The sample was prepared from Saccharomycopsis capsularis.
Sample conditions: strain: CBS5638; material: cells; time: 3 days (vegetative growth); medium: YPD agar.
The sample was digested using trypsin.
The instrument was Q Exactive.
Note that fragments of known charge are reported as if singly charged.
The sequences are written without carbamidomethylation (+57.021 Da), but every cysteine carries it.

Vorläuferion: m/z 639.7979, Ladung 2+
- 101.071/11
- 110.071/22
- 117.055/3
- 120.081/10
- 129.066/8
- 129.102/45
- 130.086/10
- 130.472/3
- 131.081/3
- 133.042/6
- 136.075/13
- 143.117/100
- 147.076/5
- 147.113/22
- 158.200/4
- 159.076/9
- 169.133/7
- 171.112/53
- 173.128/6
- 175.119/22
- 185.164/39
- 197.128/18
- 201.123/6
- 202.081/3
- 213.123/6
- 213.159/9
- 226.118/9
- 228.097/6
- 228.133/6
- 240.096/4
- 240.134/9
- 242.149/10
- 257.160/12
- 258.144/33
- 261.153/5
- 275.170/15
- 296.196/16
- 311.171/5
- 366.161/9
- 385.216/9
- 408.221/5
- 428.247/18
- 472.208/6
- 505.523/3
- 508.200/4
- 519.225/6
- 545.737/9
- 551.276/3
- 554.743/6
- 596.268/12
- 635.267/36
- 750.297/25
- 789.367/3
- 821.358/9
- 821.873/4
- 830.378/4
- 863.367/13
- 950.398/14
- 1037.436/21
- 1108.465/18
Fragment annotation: y1 = 175.119, y3 = 472.208, y4 = 635.267, y5 = 750.297, y6 = 863.367, y7 = 950.398, y8 = 1037.436, y8++ = 519.225, y9 = 1108.465, y9++ = 554.743, b2 = 171.112, b3 = 242.149, y9-H2O++ = 545.737, b4-H2O = 311.171, b8-H2O = 789.367, a2 = 143.117, int(AS-CO) = 131.081, int(AS) = 159.076, int(SL-CO) = 173.128, int(SL) = 201.123, H immonium = 110.071, C(cam) immonium = 133.042, Y immonium = 136.075
Top hit: GIASSLDYCHR [confident, 99%]
Modifications: only the fixed ones; Theoretical neutral mass: 1277.5823 Da; Share of listed intensity explained: 51%; Cleavages seen: 8 of 10; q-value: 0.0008; Precursor neutral mass: 1277.581 Da